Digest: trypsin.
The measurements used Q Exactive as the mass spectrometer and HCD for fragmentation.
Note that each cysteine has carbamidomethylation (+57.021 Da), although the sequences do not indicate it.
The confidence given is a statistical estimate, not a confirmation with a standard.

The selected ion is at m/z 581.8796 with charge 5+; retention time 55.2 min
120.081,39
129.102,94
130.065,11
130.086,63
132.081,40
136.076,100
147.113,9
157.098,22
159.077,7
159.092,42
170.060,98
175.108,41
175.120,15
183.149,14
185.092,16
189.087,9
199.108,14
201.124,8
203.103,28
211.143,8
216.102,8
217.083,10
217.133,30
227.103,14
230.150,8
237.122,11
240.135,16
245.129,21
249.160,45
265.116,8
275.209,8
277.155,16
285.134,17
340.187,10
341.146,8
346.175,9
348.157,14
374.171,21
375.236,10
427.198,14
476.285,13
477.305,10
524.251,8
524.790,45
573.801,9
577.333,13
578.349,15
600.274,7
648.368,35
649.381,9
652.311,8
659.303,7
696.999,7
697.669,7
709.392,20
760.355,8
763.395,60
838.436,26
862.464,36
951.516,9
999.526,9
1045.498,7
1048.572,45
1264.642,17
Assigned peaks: 120.081 imm. F; 159.092 imm. W; 175.120 y1; 341.146 int. PEN; 374.171 int. PFE; 375.236 y3; 427.198 b3-NH3; 476.285 y4; 524.251 b4-NH3; 573.801 y10^2; 577.333 y5; 648.368 y6; 696.999 y18^3; 760.355 y13^2; 763.395 y7; 862.464 y8; 999.526 y9
Possible peptides:
- WEKPFEPENTKEEDFHVDATTTVR	strong
Modified residues: none
Chemical formula: C129H189N33O44
Monoisotopic mass: 2904.3566 Da
Mass error: +1.7 ppm
Backbone bonds with an ion: 11 of 23
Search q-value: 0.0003
Looks chimeric with: TTYLSEPLEMTTTKK, 3+, precursor 581.64. Ions: 147.113 y1; 203.103 b2; 275.209 y2; 477.305 y4; 578.349 y5; 709.392 y6; 838.436 y7; 951.516 y8; 1048.572 y9; 1264.642 y11